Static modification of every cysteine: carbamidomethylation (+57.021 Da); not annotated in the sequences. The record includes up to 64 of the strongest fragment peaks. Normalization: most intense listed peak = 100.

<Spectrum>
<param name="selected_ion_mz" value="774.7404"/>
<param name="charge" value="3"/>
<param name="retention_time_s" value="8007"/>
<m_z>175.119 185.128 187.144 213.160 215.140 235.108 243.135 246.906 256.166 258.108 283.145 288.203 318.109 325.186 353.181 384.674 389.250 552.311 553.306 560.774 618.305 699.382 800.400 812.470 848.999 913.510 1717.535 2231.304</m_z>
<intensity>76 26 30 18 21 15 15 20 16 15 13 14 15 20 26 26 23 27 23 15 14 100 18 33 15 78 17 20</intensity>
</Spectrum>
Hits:
#1 ALADTVFSTQDFLTLFYTLR (90%)
Modifications: none
Precursor mass error: +2.2 ppm
Explained intensity: 65%
Backbone bonds with an ion: 9 of 19
Neutral mass: 2321.199 Da
Termini: one end was not made by the enzyme
Ions assigned:
- y1, 175.119
- y2, 288.203
- y3, 389.250
- y4, 552.311
- y5, 699.382
- y6, 812.470
- y7, 913.510
- b2, 185.128
- b3, 256.166
- b4-H2O, 353.181
- int. LT-CO, 187.144
- int. LT, 215.140
- int. FS, 235.108

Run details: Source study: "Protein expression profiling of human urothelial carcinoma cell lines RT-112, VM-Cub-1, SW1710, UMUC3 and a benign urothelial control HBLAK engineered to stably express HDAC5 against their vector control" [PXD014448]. organism=Homo sapiens. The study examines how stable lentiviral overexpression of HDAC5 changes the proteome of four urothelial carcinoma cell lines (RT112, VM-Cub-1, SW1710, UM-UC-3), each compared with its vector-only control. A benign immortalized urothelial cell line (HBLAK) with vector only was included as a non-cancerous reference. The sample: strain: VM-CUB-1; material: cultured cells; genotype: HDAC5 overexpression (lentiviral); health: urothelial carcinoma; medium: DMEM GlutaMAX with 10% fetal calf serum. Peptides were generated by digestion with trypsin. Instrument = Q Exactive; fragmentation = HCD.